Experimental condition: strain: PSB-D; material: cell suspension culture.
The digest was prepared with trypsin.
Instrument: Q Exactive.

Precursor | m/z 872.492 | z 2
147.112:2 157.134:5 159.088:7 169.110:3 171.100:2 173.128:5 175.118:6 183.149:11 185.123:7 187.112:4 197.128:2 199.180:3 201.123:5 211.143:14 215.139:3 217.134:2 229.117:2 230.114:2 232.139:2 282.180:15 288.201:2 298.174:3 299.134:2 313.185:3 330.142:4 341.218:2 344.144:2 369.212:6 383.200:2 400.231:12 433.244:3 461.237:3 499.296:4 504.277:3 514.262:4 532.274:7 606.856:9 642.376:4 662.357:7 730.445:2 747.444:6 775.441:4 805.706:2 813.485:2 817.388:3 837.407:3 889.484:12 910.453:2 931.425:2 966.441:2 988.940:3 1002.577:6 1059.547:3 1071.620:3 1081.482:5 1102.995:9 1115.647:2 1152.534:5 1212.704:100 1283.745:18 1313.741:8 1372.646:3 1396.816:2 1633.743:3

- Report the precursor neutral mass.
  Applying (m/z − 1.00728) × 2 yields 1742.969 Da.

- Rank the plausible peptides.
  YSPLAPLINLYVPQR
Chance of being right: 99%
Other contenders: nothing close

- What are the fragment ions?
  * 1212.70 = y10+
* 1283.75 = y11+
* 282.18 = int(PLA)
* 211.14 = int(PL)
* 889.48 = y7+
* 400.23 = y3+
* 183.15 = int(PL-CO)
* 606.86 = y10++
* 662.36 = y5+
* 532.27 = b5+
* 747.44 = y13++
* 369.21 = int(SPLA)
* 175.12 = y1+
* 1002.58 = y8+
* 499.30 = y4+
* 775.44 = y6+
* 514.26 = b5-H2O+
* 330.14 = b3-H2O+
* 642.38 = y11++
* 298.17 = int(SPL)
* 461.24 = b4+
* 433.24 = a4+
* 504.28 = a5+
* 1396.82 = y12+
* 197.13 = int(VP)
* 341.22 = int(LIN)
* 383.20 = y3-NH3+
* 1115.65 = y9+

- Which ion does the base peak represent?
  m/z 1212.704: y10+, the last 10 residues (PLINLYVPQR), charge 1+.

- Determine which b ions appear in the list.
  b4 and b5.